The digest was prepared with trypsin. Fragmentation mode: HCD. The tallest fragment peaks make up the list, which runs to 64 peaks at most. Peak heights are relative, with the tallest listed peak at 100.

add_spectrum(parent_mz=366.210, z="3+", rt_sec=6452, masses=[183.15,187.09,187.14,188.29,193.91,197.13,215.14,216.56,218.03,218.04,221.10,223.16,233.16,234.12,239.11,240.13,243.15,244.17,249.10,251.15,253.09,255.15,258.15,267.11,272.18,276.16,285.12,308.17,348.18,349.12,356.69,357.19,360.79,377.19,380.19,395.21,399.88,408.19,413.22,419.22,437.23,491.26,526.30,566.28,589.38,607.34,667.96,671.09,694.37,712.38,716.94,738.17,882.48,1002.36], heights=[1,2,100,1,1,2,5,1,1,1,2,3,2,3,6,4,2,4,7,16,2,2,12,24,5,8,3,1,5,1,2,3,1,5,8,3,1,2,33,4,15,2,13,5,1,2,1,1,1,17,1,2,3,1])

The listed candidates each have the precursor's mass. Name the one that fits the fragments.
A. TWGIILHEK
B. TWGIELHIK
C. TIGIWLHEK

Candidate C. Ion types: b and y; matched: 3 for A, 1 for B and 7 for C.

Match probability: 99%
Identified fragments:
y2 +EK	276.16
y3 +H	413.22
y4 +L	526.30
y5 +W	712.38
y5++	356.69
y7 +GI	882.48
b2 +TI	215.14
y2-H2O	258.15
y3-H2O	395.21
y5-H2O	694.37
y5-NH3++	348.18
b2-H2O	197.13
a2	187.14
a3	244.17
int. LH-CO	223.16
int. HE-CO	239.11
int. HE-H2O	249.10
int. LH	251.15
int. HE	267.11
int. GIW	357.19
int. LHE	380.19
int. WLH	437.23
int. WLHE	566.28